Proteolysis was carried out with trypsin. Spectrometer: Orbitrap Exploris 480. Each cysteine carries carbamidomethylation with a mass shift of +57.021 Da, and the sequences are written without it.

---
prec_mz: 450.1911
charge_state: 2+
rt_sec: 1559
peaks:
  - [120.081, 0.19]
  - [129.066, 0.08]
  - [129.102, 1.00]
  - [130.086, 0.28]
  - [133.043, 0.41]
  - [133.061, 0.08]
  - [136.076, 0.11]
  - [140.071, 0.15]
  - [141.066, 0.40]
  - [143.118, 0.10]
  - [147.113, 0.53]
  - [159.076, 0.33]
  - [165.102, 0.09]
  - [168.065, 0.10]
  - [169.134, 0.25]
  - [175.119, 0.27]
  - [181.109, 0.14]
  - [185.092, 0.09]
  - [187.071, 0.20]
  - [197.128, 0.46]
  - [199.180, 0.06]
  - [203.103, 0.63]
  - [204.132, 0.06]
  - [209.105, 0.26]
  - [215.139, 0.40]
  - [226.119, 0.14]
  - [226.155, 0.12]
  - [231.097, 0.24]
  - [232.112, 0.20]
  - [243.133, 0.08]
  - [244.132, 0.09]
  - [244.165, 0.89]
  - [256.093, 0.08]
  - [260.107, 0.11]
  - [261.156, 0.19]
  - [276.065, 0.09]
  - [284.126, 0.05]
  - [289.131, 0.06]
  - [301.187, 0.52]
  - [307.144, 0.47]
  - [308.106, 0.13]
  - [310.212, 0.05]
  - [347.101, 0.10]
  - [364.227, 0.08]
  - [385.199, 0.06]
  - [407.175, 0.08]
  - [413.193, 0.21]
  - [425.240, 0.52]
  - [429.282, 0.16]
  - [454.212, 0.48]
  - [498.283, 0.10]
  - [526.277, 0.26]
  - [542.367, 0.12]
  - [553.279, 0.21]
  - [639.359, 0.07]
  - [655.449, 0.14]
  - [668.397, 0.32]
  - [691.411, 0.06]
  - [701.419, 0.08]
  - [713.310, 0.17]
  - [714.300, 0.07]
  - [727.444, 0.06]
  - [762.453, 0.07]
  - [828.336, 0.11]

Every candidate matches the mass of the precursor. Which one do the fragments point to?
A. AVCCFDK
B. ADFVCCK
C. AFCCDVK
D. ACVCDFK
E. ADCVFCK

Option E: ADCVFCK. The b and y ion matches total 2 for A, 5 for B, 2 for C, 2 for D and 8 for E.

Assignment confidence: 0.99
Ions assigned: 147.11 (y1) | 307.14 (y2) | 454.21 (y3) | 553.28 (y4) | 713.31 (y5) | 828.34 (y6) | 187.07 (b2) | 347.10 (b3) | 129.10 (y1-H2O) | 130.09 (y1-NH3) | 289.13 (y2-H2O) | 159.08 (a2) | 407.18 (int CVF) | 120.08 (Imm-F) | 133.04 (Imm-C(cam))
Further peaks fit a co-eluting peptide: HAGFIINK (2+), giving 209.11 (b2) | 261.16 (y2) | 413.19 (b4) | 526.28 (b5) | 639.36 (b6) | 691.41 (y6) | 762.45 (y7)